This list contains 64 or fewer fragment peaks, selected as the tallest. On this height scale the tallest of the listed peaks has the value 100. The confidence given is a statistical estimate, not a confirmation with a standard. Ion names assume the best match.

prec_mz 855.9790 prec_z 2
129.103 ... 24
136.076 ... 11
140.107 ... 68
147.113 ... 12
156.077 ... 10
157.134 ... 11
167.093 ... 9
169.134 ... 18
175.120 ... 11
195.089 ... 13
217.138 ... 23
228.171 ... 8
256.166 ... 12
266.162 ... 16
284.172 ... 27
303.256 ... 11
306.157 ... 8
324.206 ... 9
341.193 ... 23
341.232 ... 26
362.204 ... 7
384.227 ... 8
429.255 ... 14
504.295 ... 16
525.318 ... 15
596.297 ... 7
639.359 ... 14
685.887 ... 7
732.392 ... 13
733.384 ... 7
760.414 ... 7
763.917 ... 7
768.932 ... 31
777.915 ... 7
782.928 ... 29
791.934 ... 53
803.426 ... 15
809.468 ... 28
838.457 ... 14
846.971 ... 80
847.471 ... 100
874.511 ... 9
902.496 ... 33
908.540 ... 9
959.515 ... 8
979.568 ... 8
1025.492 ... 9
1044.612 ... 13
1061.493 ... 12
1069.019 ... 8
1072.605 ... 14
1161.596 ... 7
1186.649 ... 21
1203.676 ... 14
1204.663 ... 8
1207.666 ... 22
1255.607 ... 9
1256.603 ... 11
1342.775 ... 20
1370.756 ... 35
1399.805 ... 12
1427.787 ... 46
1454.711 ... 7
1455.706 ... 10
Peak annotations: 129.10 (y1-18); 136.08 (Y immonium); 147.11 (y1); 157.13 (a2); 167.09 (int GH-28); 195.09 (int GH); 266.16 (y2-18); 284.17 (y2); 324.21 (b3-17); 341.19 (y3); 341.23 (b3); 384.23 (int VGLN); 504.30 (b4); 525.32 (y4); 639.36 (y5); 685.89 (b12(2+)); 732.39 (b6); 763.92 (y13(2+)); 782.93 (b14(2+)); 803.43 (b7); 809.47 (y7); 846.97 (precursor-18(2+)); 847.47 (precursor-17(2+)); 902.50 (b8); 908.54 (y8); 959.52 (b9); 979.57 (y9); 1044.61 (a10); 1072.61 (b10); 1186.65 (b11); 1207.67 (y11); 1342.78 (a12); 1370.76 (b12); 1427.79 (b13)
Assignment: ALRYPMAVGLNK(+56.03)GHK - fairly confident
Modified residues: propionylation on K12; Chemical formula: C77H127N23O19S; Monoisotopic mass: 1709.9399 Da; Precursor mass error: +2.1 ppm; Bond coverage: 12 of 14; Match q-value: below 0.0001; Protein's organism: Homo sapiens

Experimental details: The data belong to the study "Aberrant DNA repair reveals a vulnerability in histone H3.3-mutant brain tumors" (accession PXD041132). The analysed material came from Homo sapiens. Experimental condition: strain: U2OS; material: cells (histone gel bands from total extract). The digestion used trypsin. Setup: Q Exactive HF, HCD.